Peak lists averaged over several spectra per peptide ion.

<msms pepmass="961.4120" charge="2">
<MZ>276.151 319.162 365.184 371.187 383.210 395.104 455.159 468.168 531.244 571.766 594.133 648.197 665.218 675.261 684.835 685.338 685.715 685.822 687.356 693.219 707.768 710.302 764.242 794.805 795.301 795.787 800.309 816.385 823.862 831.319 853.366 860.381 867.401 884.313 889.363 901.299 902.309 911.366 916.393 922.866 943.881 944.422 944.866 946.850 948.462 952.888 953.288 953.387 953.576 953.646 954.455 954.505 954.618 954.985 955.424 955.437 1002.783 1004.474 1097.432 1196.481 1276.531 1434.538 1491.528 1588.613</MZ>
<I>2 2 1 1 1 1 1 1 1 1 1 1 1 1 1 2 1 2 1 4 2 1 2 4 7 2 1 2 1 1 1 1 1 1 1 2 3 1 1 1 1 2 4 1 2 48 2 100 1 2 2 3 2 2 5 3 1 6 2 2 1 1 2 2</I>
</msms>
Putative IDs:
* C[Carbamidomethyl]DYN[Deamidated]GVAHPVVC[Carbamidomethyl]TESGR | 0.90
Calculated monoisotopic mass: 1920.8094 Da | Matched intensity: 66% | Cleavages seen: 4 of 16 | Stretches of unproven order: C1-D2, Y3-N4, G5-H8, P9-E14, S15-R17
Interpreted peaks: 953.387 (p-NH3²⁺+i); 952.888 (p-NH3²⁺); 1004.474 (y9); 693.219 (b6-NH3); 1097.432 (b10-NH3); 319.162 (y3); 685.338 (y13²⁺+i); 764.242 (b7-NH3); 901.299 (b8-NH3); 1196.481 (b11-NH3); 594.133 (b5-NH3); 823.862 (y15²⁺); 684.835 (y13²⁺); 531.244 (y5-H2O)

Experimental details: The sample originates from Zea mays. Fragmentation by CID.